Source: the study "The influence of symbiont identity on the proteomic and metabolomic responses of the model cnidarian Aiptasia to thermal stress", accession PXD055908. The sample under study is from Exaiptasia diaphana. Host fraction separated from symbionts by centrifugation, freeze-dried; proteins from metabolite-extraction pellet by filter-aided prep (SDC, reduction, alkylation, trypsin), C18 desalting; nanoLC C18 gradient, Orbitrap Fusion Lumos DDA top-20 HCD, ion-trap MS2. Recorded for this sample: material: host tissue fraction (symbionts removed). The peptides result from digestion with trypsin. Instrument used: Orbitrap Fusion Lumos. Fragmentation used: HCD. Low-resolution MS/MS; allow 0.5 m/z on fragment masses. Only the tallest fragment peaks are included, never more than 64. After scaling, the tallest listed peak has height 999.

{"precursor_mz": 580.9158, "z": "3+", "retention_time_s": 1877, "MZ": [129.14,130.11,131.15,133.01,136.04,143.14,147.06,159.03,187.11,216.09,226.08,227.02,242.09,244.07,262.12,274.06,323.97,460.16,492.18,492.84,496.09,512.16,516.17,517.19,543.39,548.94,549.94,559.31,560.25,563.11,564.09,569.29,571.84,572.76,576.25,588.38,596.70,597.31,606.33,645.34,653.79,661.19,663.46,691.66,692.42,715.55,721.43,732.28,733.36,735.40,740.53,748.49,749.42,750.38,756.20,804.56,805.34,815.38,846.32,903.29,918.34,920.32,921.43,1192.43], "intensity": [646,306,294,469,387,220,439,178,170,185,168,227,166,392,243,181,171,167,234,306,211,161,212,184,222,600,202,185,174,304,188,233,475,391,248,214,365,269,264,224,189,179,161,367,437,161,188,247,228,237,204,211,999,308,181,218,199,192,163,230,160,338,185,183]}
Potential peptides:
#1 DQDGNDITDRDAYDK, high, 99%
Modifications: none | Molecular formula: C69H105N21O32 | Theoretical neutral mass: 1739.7235 Da | Error: +1.2 ppm | Cleavages seen: 9 of 14 | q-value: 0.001 | Order not fixed by the main ion series: D1-Q2, T8-D11, A12-Y13
Ions assigned: y13^2 at 749.42, y1-H2O at 129.14, y9^2 at 548.94, y1 at 147.06, b2 at 244.07, imm(Y) at 136.04, y12^2 at 691.66, y10^2 at 606.33, y2 at 262.12, y8^2 at 492.18, b2-NH3 at 227.02, b6 at 645.34, y4 at 496.09, b13^2 or y13-H2O^2 at 740.53, a2 at 216.09, b2-H2O at 226.08, y11^2 at 663.46, b5-H2O at 512.16